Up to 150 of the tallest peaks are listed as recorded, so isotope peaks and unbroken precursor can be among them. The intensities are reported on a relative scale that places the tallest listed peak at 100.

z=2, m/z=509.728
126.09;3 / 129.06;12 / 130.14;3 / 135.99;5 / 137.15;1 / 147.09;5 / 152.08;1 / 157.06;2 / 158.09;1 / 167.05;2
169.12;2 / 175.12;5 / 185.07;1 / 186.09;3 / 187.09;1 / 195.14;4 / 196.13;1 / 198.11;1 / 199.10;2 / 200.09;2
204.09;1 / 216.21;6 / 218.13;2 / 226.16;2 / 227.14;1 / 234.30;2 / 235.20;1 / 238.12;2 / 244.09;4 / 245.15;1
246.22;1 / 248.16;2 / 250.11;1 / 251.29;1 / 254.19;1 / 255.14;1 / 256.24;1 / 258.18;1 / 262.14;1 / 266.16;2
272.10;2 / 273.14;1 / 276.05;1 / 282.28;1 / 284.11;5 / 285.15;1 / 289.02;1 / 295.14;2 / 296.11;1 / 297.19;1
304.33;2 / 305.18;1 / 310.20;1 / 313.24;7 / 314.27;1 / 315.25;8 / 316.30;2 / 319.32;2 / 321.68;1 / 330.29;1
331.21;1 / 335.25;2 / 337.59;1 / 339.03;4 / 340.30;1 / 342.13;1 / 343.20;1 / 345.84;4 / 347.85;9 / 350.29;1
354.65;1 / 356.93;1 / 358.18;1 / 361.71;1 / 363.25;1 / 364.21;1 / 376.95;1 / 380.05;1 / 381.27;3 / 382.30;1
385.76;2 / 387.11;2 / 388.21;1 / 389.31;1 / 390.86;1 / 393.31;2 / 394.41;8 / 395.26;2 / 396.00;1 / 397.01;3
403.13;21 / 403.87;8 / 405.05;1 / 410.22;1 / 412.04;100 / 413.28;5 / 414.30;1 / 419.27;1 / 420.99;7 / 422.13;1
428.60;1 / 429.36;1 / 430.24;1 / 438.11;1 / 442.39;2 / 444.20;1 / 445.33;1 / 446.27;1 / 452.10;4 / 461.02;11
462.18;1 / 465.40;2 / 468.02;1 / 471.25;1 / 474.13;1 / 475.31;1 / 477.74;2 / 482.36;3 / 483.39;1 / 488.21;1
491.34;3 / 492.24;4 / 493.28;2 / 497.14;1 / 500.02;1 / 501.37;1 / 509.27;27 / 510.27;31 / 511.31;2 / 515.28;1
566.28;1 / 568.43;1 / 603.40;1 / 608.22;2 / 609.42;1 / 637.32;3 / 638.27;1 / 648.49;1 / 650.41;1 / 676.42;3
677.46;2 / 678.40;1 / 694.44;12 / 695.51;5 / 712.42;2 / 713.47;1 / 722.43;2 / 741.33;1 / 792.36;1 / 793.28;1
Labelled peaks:
y1 +K: 147.09
b2 +KG: 186.09
y1-H2O: 129.06
y2-H3PO4: 216.21
y3-H3PO4: 313.24
y4-H3PO4: 412.04
b2-NH3: 169.12
b4-H2O: 491.34
precursor-H3PO4^2: 461.02
Assignment: KGS(ph)RVPS(ph)K 99%
Modified residues: phosphorylation on S3 and phosphorylation on S7
Monoisotopic mass: 1017.4410 Da
Explained intensity: 30%
Species: Mus musculus
Residues the ladder does not order: K1-G2, S3-S7

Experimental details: The sample comes from Mus musculus. Instrument used: Orbitrap Fusion Lumos. The fragment scans are low resolution (about ±0.5 m/z).